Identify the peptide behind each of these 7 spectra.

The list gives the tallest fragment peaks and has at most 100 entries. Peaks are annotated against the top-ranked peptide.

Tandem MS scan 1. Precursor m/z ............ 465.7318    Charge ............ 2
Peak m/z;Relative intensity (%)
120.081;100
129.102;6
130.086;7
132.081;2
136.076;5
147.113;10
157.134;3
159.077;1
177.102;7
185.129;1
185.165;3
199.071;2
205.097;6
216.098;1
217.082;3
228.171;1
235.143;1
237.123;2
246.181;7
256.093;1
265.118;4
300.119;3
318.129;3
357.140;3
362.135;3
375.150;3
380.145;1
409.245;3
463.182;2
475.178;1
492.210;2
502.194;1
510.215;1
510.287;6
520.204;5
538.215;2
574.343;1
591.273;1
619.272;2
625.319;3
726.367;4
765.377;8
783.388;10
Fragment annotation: {"imm. F": 120.081, "y1-H2O+": 129.102, "y1-NH3+": 130.086, "imm. Y": 136.076, "y1+": 147.113, "int(GT)": 159.077, "a2+": 177.102, "int(TD-H2O)": 199.071, "b2+": 205.097, "int(TD)": 217.082, "y2-H2O+": 228.171, "int(TY-CO)": 237.123, "y2+": 246.181, "int(TY)": 265.118, "int(TDT-H2O)": 300.119, "int(TDT)": 318.129, "int(DTY-H2O)": 362.135, "int(GTDT)": 375.150, "int(DTY)": 380.145, "y3+": 409.245, "y5+": 625.319, "y6+": 726.367, "y7-H2O+": 765.377, "y7+": 783.388}
ID: FGTDTYVK, 99%
Molecular formula: C43H63N9O14
Bond coverage: 6 of 7
Observed mass: 929.449 Da

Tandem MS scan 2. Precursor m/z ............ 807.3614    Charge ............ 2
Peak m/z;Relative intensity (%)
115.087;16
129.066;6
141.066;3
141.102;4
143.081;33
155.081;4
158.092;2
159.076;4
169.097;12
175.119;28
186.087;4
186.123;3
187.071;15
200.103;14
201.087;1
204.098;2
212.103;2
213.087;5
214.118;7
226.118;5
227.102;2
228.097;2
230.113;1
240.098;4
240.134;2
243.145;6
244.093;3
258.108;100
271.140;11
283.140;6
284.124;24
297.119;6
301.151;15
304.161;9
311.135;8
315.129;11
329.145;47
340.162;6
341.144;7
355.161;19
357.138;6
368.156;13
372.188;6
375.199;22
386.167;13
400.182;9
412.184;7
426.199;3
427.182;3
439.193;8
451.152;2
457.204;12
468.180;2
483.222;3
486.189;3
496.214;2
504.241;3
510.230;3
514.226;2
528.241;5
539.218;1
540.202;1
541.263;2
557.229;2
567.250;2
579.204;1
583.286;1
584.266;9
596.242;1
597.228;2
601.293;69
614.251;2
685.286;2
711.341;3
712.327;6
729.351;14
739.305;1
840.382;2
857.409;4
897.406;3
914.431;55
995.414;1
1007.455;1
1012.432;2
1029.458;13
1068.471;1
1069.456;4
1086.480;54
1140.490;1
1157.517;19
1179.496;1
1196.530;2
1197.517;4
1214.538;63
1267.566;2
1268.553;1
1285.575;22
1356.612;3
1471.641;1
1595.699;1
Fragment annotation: {"a2+": 115.087, "int(AG)": 129.066, "b2+": 143.081, "y1-NH3+": 158.092, "int(AD-CO)": 159.076, "y1+": 175.119, "int(GQ)": 186.087, "int(AD)": 187.071, "int(AAG)": 200.103, "int(EA)": 201.087, "int(QP)": 226.118, "int(PE)": 227.102, "a3+": 230.113, "b3-H2O+": 240.098, "int(AGD)": 244.093, "b3+": 258.108, "int(AAGA)": 271.140, "a4+": 301.151, "y2+": 304.161, "b4-H2O+": 311.135, "int(DAAG)": 315.129, "b4+": 329.145, "int(QPE)": 355.161, "a5+": 372.188, "y3+": 375.199, "b5+": 400.182, "int(QPEA)": 426.199, "int(PEAE)": 427.182, "b6-H2O+": 439.193, "b6+": 457.204, "int(QQPE)": 483.222, "y4+": 504.241, "b7-H2O+": 510.230, "b7+": 528.241, "b8-H2O+": 567.250, "y5-H2O+": 583.286, "y5-NH3+": 584.266, "y5+": 601.293, "y6-H2O+": 711.341, "y6-NH3+": 712.327, "y6+": 729.351, "b10-H2O+": 739.305, "y7-NH3+": 840.382, "y7+": 857.409, "y8-NH3+": 897.406, "y8+": 914.431, "b12-H2O+": 995.414, "y9-NH3+": 1012.432, "y9+": 1029.458, "y10-H2O+": 1068.471, "y10-NH3+": 1069.456, "y10+": 1086.480, "y11-NH3+": 1140.490, "y11+": 1157.517, "y12-H2O+": 1196.530, "y12-NH3+": 1197.517, "y12+": 1214.538, "y13-H2O+": 1267.566, "y13-NH3+": 1268.553, "y13+": 1285.575, "y14+": 1356.612, "y15+": 1471.641}
ID: AADAAGAGDGQQPEAER, 99%
Molecular formula: C63H100N22O28
Bond coverage: 15 of 16
Protein match: Plasminogen activator inhibitor 1 RNA-binding protein (LOC118266810, A0A2H1WD76)
Observed mass: 1612.708 Da

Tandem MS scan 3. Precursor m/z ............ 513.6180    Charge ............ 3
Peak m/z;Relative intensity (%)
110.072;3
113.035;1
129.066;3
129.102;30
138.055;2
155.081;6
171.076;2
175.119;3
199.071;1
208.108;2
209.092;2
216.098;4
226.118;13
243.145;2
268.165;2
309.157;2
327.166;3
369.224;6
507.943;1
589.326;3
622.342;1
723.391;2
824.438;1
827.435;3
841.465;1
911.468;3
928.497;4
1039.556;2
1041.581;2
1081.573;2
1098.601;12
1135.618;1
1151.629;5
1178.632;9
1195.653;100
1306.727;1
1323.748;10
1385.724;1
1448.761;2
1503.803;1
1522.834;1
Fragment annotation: {"int(PG)": 155.081, "y1+": 175.119, "b2-NH3+": 199.071, "b2+": 216.098, "int(NK)": 243.145, "int(PGL)": 268.165, "b3-NH3+": 327.166, "y3+": 369.224, "prec-NH3+++": 507.943, "y11-H2O++": 589.326, "y5-NH3+": 622.342, "y6-NH3+": 723.391, "y7-NH3+": 824.438, "y7+": 841.465, "y8-NH3+": 911.468, "y8+": 928.497, "y9+": 1041.581, "y10-NH3+": 1081.573, "y10+": 1098.601, "y11-NH3+": 1178.632, "y11+": 1195.653, "y12-NH3+": 1306.727, "y12+": 1323.748}
ID: TNKPGLSTTNRPPR, 99%
Molecular formula: C64H111N23O21
Bond coverage: 8 of 13
Observed mass: 1537.832 Da

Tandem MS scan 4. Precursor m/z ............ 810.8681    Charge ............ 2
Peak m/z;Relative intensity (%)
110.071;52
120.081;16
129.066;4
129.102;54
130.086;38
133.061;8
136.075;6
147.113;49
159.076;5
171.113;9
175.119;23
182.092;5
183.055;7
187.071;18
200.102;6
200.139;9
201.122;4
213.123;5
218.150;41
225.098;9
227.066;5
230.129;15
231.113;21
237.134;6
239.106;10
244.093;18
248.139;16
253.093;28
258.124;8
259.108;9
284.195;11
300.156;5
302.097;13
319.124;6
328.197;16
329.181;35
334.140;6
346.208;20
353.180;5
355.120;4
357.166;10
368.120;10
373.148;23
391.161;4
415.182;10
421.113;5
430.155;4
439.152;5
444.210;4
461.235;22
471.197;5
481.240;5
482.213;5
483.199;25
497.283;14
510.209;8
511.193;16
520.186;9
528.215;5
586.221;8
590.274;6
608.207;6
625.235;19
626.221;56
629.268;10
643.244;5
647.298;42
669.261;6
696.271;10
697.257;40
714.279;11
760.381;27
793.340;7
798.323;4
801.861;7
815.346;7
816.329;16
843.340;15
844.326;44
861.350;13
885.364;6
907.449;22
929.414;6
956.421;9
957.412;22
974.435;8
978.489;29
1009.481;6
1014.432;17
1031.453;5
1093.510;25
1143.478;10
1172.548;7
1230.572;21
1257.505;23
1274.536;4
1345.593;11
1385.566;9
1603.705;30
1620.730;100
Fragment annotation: {"imm. H": 110.071, "imm. F": 120.081, "y1-H2O+": 129.102, "y1-NH3+": 130.086, "y1+": 147.113, "int(DA-CO)": 159.076, "int(LG)": 171.113, "int(DA)": 187.071, "int(QA)": 200.102, "y2-H2O+": 200.139, "y2-NH3+": 201.122, "y2+": 218.150, "int(DH-CO)": 225.098, "int(DQ)": 244.093, "a2+": 248.139, "int(DH)": 253.093, "b2-H2O+": 258.124, "b2-NH3+": 259.108, "int(LGE)": 300.156, "int(GED)": 302.097, "y3-H2O+": 328.197, "y3-NH3+": 329.181, "int(DAF)": 334.140, "y3+": 346.208, "int(DHD)": 368.120, "b3-H2O+": 373.148, "b3+": 391.161, "int(LGED)": 415.182, "int(GEDQ)": 430.155, "y4-NH3+": 444.210, "y4+": 461.235, "int(HDAF)": 471.197, "y9-NH3++": 481.240, "b4-H2O+": 510.209, "b4-NH3+": 511.193, "b4+": 528.215, "y5+": 590.274, "b5-H2O+": 625.235, "b5-NH3+": 626.221, "b11-H2O++": 629.268, "b5+": 643.244, "y6+": 647.298, "b6-H2O+": 696.271, "b6-NH3+": 697.257, "b6+": 714.279, "y7+": 760.381, "prec-H2O++": 801.861, "b7-H2O+": 843.340, "b7-NH3+": 844.326, "b7+": 861.350, "y8+": 907.449, "b8-H2O+": 956.421, "b8-NH3+": 957.412, "b8+": 974.435, "y9+": 978.489, "b9-NH3+": 1014.432, "b9+": 1031.453, "y10+": 1093.510, "b10-NH3+": 1143.478, "y11+": 1230.572, "b11-H2O+": 1257.505, "y12+": 1345.593, "b12-H2O+": 1385.566, "prec+": 1620.730}
ID: QFDHDAFLGEDQAK, 99%
Molecular formula: C71H101N19O25
Bond coverage: 12 of 13
Observed mass: 1619.722 Da

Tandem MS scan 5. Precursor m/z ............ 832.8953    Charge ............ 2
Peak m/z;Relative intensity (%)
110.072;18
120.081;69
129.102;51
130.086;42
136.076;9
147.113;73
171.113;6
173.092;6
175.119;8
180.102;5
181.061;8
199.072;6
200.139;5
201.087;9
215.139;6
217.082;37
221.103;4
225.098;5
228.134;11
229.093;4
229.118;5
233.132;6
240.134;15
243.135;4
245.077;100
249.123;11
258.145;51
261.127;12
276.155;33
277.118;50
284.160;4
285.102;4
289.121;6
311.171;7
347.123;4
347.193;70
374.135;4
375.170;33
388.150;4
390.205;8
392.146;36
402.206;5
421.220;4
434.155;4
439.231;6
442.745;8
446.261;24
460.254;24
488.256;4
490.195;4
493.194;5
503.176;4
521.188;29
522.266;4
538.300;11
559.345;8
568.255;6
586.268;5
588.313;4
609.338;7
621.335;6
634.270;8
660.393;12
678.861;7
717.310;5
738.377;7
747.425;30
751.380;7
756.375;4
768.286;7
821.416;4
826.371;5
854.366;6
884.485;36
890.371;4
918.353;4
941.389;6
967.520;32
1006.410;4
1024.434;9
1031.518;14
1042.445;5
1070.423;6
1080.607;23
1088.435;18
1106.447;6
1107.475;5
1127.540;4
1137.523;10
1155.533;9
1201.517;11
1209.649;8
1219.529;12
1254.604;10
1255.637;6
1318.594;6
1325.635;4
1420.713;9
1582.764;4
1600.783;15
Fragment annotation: {"imm. H": 110.072, "imm. F": 120.081, "y1-H2O+": 129.102, "y1-NH3+": 130.086, "y1+": 147.113, "int(VA)": 171.113, "int(AE-CO)": 173.092, "int(AE)": 201.087, "int(TL)": 215.139, "a2+": 217.082, "int(HS)": 225.098, "int(LM[+15.9949]-CO)": 233.132, "int(EL)": 243.135, "b2+": 245.077, "int(EF-CO)": 249.123, "y2-H2O+": 258.145, "int(LM[+15.9949])": 261.127, "y2+": 276.155, "int(EF)": 277.118, "int(M[+15.9949]H)": 285.102, "y3+": 347.193, "b3-H2O+": 374.135, "int(FEL)": 390.205, "b3+": 392.146, "int(HSTL)": 439.231, "y8++": 442.745, "y4+": 446.261, "a4+": 493.194, "b4-H2O+": 503.176, "b4+": 521.188, "y5+": 559.345, "b5+": 634.270, "y6+": 660.393, "b6-CH4SO+": 717.310, "y7+": 747.425, "b7-CH4SO+": 854.366, "y8+": 884.485, "y9-CH4SO+": 967.520, "y9+": 1031.518, "b9-CH4SO+": 1042.445, "y10-CH4SO+": 1080.607, "b9-H2O+": 1088.435, "b9+": 1106.447, "b10-CH4SO+": 1155.533, "b10-H2O+": 1201.517, "y11-CH4SO+": 1209.649, "b10+": 1219.529, "b11-CH4SO+": 1254.604, "y11-H2O+": 1255.637, "b11+": 1318.594, "b12-CH4SO+": 1325.635, "y12+": 1420.713}
ID: DEFELM[+15.9949]HSTLVAEK, 99%
Molecular formula: C72H113N17O26S
Bond coverage: 12 of 13
Observed mass: 1663.776 Da

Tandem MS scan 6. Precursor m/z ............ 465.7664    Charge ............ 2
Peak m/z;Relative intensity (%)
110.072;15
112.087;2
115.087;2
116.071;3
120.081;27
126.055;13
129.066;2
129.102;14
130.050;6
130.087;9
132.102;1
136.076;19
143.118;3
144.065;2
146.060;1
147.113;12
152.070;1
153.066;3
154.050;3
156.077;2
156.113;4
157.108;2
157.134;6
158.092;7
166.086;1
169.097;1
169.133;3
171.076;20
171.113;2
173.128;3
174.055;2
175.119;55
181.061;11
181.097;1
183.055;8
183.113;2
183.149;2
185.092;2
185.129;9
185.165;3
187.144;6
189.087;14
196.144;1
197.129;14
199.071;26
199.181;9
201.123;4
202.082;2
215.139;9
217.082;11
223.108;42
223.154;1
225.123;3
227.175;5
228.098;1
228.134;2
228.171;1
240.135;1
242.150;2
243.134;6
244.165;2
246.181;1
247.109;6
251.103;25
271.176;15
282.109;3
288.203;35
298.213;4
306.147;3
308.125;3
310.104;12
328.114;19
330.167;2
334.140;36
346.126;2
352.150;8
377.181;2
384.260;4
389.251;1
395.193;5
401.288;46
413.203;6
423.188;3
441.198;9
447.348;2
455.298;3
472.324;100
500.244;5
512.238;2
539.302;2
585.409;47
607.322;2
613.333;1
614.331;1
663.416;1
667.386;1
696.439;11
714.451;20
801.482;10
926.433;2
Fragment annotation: {"imm. R-NH3": 112.087, "y1-H2O+": 157.108, "int(LA-CO)": 157.134, "y1-NH3+": 158.092, "y1+": 175.119, "int(LA)": 185.129, "a2+": 189.087, "b2-H2O+": 199.071, "int(LL-CO)": 199.181, "int(EL-CO)": 215.139, "b2+": 217.082, "int(EL-H2O)": 225.123, "int(LL)": 227.175, "int(EL)": 243.134, "y2-NH3+": 271.176, "y2+": 288.203, "int(LAL)": 298.213, "b3-H2O+": 328.114, "int(SEL)": 330.167, "b3+": 346.126, "y3-NH3+": 384.260, "y3+": 401.288, "b4-H2O+": 441.198, "y4-NH3+": 455.298, "y4+": 472.324, "b5-H2O+": 512.238, "y5+": 585.409, "y6-H2O+": 696.439, "y6+": 714.451, "y7+": 801.482}
ID: ESELALLR, 99%
Molecular formula: C40H71N11O14
Bond coverage: 7 of 7
Observed mass: 929.518 Da

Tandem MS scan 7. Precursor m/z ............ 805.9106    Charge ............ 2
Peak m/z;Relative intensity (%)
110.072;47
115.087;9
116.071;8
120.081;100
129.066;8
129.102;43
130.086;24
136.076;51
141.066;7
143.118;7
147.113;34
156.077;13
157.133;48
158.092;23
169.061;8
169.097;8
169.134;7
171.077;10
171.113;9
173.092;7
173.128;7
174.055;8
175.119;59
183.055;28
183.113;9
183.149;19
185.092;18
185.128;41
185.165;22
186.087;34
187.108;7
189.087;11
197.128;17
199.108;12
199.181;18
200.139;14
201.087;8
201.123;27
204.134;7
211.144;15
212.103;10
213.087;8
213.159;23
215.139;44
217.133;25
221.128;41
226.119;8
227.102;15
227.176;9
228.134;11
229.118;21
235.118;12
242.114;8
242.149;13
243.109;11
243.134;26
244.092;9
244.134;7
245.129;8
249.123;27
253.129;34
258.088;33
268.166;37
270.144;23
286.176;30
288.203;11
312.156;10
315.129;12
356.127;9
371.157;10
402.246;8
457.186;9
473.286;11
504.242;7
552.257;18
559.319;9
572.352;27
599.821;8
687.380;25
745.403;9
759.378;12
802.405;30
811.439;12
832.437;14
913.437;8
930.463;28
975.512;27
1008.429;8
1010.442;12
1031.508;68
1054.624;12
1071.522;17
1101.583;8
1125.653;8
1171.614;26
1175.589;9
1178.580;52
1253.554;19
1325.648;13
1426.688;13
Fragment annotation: {"imm. F": 120.081, "a2+": 157.133, "y1-NH3+": 158.092, "y1+": 175.119, "b2+": 185.128, "b3-H2O+": 268.166, "b3+": 286.176, "y2+": 288.203, "y3+": 402.246, "y4+": 473.286, "y5+": 572.352, "y6+": 687.380, "y7+": 802.405, "y8-NH3+": 913.437, "y8+": 930.463, "y9+": 1031.508, "y10+": 1178.580, "y11+": 1325.648, "y12+": 1426.688}
ID: AITFFTQDDVANLR, 95%
Molecular formula: C72H111N19O23
Bond coverage: 12 of 13
Protein match: Probable ATP-dependent RNA helicase DDX52 (LOC118269056, A0A9R0D4D0)
Observed mass: 1609.807 Da

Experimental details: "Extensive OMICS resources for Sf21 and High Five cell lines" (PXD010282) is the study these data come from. Species listed for the study: Spodoptera frugiperda and Trichoplusia ni. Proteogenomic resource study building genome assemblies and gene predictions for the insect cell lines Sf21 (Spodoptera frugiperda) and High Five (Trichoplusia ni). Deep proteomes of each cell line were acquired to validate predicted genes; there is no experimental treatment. Proteins were subjected to digestion with trypsin. These are deconvoluted peaks, so an ion of higher charge, the precursor included, can appear at its 1+ m/z.